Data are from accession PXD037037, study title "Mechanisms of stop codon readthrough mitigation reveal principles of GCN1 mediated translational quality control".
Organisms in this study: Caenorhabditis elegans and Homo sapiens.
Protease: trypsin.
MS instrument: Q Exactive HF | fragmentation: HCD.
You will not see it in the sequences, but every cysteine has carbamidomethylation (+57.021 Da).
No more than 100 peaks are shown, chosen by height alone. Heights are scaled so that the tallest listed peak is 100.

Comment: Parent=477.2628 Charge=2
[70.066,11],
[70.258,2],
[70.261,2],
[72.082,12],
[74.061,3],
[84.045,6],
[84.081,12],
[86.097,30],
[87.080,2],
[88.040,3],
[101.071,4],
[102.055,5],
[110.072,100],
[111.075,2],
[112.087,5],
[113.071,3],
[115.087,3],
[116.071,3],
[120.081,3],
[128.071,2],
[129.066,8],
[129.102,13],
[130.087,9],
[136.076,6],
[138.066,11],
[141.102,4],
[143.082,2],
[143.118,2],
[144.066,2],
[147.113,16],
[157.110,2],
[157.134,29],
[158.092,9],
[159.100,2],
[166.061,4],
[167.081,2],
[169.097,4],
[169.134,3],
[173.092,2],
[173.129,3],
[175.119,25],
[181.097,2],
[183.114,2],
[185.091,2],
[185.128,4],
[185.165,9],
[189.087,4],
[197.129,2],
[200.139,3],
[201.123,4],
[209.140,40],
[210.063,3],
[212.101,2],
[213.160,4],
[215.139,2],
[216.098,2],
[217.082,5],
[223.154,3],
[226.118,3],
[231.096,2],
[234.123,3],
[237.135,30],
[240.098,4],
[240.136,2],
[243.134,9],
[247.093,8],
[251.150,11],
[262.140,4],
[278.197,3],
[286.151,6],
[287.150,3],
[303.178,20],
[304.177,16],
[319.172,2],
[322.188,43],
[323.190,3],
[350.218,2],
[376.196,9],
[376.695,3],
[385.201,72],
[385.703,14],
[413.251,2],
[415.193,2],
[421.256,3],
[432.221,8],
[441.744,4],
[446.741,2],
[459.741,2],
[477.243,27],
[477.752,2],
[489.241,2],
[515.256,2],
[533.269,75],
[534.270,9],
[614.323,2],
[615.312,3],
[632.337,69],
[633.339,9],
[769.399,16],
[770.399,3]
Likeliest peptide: ALHVTEGAR
ID confidence: 99%
Next best: none in contention
Modified residues: none; Formula: C40H68N14O13; Precursor mass error: +2.1 ppm; Bond coverage: 7 of 8; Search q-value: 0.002; Source protein: Large ribosomal subunit protein eL18 (rpl-18, O45946); Position in protein: 102-110; Taxon: Caenorhabditis elegans
Annotated peaks:
110.072 imm H
533.269 y(5)
385.201 y(7)(2+)
632.337 y(6)
322.188 b(3)
209.140 internal HV-CO
237.135 internal HV
86.097 imm L/I
157.134 a(2)
175.119 y(1)
303.178 y(3)
304.177 b(3)-H2O
769.399 y(7)
385.703 y(7)(2+) M+1
72.082 imm V
251.150 internal LH
158.092 y(1)-NH3
534.270 y(5) M+1
376.196 y(7)-H2O(2+)
633.339 y(6) M+1
432.221 y(4)
129.066 internal GA
286.151 y(3)-NH3
84.045 imm E-H2O
102.055 imm E
112.087 imm R-NH3
441.744 y(8)(2+)
185.128 b(2)
101.071 internal GA-CO
201.123 internal VT
376.695 y(7)-H2O(2+) M+1
323.190 b(3) M+1
223.154 internal LH-CO
615.312 y(6)-NH3
173.129 internal VT-CO
74.061 imm T
770.399 y(7) M+1
421.256 b(4)
350.218 internal LHV
415.193 y(4)-NH3
614.323 y(6)-H2O
231.096 internal TE
157.110 y(1)-H2O
183.114 internal VT-H2O
111.075 imm H M+1
515.256 y(5)-H2O